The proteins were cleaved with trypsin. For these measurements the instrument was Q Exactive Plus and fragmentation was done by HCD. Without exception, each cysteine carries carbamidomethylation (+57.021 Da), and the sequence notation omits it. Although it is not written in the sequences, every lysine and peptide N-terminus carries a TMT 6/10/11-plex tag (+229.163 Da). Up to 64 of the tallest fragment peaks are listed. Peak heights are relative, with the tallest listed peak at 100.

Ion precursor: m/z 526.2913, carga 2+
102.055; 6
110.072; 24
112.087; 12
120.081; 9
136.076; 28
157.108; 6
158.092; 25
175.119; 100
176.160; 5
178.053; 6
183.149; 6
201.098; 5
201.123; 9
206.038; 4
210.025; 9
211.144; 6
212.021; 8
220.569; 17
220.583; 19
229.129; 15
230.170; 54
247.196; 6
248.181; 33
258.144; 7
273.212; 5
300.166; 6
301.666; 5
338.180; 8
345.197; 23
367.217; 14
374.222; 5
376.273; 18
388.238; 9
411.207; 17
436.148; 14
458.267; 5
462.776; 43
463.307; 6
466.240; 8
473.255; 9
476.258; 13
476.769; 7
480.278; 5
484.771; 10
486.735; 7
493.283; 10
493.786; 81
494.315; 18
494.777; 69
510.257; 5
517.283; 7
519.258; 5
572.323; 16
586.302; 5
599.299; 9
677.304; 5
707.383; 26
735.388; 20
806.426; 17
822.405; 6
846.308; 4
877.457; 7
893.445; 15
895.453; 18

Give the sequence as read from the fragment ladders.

The precursor ion at m/z 526.2913 carries charge 2+, so its neutral mass is 1050.568 Da.

b ions, from the N-terminus, starting at a proton (1.007):
b1 345.197: +344.190 = D with the terminal +229.16
b 473.255: +128.058 = tentatively Q, or A + G, order unknown
b 572.323: +99.068 = V
b 735.388: +163.065 = Y
b 806.426: +71.038 = A
b 877.457: +71.031 = A
From the end of the b ladder to the whole peptide (MH+, less water): 156.11 = R

Combined: D[128.058 Da]VYAAR. These steps give only the mass of each gap.

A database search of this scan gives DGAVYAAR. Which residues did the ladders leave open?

Gap 128.058 -> GA (128.059)
The peptide's calculated mass is 1050.566 Da.

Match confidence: 0.95
Fragment ions: R-NH3 immonium (112.087), Y immonium (136.076), y1-H2O+ (157.108), y1-NH3+ (158.092), y1+ (175.119), y2-NH3+ (229.129), cleaved tag (230.170), y3-NH3+ (300.166), b1+ (345.197), a2+ (374.222), b3+ (473.255), prec-H2O++ (517.283), b4+ (572.323), y7+ (707.383), b5+ (735.388), b6+ (806.426), b7+ (877.457)